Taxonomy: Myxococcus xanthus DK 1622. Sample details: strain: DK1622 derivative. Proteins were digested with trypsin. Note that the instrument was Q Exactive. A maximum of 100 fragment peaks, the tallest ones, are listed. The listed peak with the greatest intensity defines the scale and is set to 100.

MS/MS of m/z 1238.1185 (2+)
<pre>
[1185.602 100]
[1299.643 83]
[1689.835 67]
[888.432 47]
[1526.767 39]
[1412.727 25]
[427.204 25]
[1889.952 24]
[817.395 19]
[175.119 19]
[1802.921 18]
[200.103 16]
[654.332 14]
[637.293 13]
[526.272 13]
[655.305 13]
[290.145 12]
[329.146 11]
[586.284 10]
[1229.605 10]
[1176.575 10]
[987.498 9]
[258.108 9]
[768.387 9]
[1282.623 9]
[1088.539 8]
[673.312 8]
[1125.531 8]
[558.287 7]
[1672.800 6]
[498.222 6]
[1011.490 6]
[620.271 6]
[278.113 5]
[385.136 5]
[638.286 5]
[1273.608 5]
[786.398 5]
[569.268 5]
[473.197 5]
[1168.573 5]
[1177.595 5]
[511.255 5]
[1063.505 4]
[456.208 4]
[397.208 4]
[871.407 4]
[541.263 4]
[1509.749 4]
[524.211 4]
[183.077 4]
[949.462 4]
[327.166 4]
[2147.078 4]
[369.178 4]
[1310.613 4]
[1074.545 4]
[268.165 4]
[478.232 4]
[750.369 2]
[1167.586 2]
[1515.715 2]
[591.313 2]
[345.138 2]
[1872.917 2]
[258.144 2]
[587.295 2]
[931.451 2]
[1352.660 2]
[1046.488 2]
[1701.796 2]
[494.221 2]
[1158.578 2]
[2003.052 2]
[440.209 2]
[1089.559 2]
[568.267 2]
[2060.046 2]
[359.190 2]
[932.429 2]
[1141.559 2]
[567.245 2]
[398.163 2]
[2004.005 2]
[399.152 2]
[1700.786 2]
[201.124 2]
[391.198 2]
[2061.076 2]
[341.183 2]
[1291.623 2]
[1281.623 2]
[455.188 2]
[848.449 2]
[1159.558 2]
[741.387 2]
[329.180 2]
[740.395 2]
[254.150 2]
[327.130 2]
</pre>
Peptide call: AQESGLSIYNINPTVAYQVHDR (prob. 99%)
Modified residues: none
Chemical formula: C108H167N31O36
Calculated mass: 2474.2190 Da
Explained intensity: 83%
Bond coverage: 20 of 21
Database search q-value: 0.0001
Protein: Outer membrane protein P1 (MXAN_7040, Q1CWS0)
Protein positions: 131-152
Species: Myxococcus xanthus
Precursor neutral mass: 2474.222 Da
Matched peaks: [(175.119, "y1"), (290.145, "y2"), (427.204, "y3"), (526.272, "y4"), (654.332, "y5"), (817.395, "y6"), (888.432, "y7"), (987.498, "y8"), (1088.539, "y9"), (1185.602, "y10"), (1299.643, "y11"), (1412.727, "y12"), (1526.767, "y13"), (1689.835, "y14"), (1802.921, "y15"), (1889.952, "y16"), (2060.046, "y18"), (2147.078, "y19"), (200.103, "b2"), (329.146, "b3"), (473.197, "b5"), (586.284, "b6"), (673.312, "b7"), (786.398, "b8"), (949.462, "b9"), (1063.505, "b10"), (871.407, "y7-17"), (1167.586, "y10-18"), (1168.573, "y10-17"), (1281.623, "y11-18"), (1282.623, "y11-17"), (1509.749, "y13-17"), (1672.800, "y14-17"), (1872.917, "y16-17"), (183.077, "b2-17"), (398.163, "b4-18"), (399.152, "b4-17"), (455.188, "b5-18"), (568.267, "b6-18"), (655.305, "b7-18"), (768.387, "b8-18"), (931.451, "b9-18"), (932.429, "b9-17"), (1046.488, "b10-17"), (1158.578, "b11-18"), (1159.558, "b11-17"), (1273.608, "b12-17"), (558.287, "a6"), (1229.605, "precursor-17^2"), (201.124, "internal LS"), (258.108, "internal QE"), (258.144, "internal SGL"), (278.113, "internal YN"), (327.130, "internal QES-18"), (345.138, "internal QES"), (391.198, "internal IYN"), (478.232, "internal SIYN")]